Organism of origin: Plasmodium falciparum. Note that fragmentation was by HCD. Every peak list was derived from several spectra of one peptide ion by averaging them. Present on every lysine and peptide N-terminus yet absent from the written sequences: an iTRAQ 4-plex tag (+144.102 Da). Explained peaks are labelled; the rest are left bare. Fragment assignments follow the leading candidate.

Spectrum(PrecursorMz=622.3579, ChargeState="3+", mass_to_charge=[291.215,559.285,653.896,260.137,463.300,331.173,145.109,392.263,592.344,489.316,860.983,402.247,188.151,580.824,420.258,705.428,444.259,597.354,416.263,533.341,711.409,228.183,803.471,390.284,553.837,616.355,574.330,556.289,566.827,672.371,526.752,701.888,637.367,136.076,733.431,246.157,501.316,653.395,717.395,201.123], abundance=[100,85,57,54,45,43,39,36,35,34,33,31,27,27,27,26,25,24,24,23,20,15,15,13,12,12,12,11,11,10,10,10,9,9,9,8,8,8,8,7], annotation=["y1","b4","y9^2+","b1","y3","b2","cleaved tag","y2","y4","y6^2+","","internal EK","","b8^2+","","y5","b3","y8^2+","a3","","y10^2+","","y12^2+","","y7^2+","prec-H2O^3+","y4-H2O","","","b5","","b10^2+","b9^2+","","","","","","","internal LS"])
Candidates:
1. DAIDLSEKLEATK (99%)
Theoretical neutral mass: 1864.0519 Da
Share of listed intensity explained: 78%
Order taken from the database: none